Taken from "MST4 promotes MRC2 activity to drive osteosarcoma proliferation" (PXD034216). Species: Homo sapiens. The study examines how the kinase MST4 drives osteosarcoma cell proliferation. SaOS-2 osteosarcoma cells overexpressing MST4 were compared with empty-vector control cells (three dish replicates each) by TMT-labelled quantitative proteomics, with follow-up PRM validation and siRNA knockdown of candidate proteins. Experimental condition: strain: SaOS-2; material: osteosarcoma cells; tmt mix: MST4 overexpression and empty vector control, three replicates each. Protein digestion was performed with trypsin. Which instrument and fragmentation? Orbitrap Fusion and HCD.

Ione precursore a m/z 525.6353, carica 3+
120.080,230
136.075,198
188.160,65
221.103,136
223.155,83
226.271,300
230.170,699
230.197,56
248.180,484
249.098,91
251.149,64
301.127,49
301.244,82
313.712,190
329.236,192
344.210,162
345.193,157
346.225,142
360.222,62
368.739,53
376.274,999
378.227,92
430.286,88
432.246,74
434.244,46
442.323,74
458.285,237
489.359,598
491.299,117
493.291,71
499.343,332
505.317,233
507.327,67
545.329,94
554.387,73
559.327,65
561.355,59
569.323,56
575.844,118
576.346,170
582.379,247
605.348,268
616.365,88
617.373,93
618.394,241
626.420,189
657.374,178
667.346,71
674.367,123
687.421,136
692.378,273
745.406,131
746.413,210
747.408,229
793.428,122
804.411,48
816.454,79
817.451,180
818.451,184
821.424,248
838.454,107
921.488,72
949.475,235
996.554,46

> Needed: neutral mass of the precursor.
1573.884 Da, the result of (m/z minus 1.00728) times 3.

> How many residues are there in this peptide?
A total of 9 residues.

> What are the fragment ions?
120.080 immonium F | 230.170 intact tag | 313.712 y3^2+ | 345.193 b1 | 376.274 y1 | 430.286 a2 | 458.285 b2 | 489.359 y2 | 605.348 b3 | 626.420 y3 | 674.367 b4-18 | 692.378 b4 | 793.428 a5 | 821.424 b5 | 921.488 a6 | 949.475 b6

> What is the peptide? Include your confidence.
- [TMT6plex]-DIFSEQHLK[TMT6plex], secure

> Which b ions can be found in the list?
b1, b2, b3, b4, b5 and b6.

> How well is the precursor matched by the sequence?
Expected m/z 525.6363; deviation -1.8 ppm.

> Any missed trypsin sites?
No.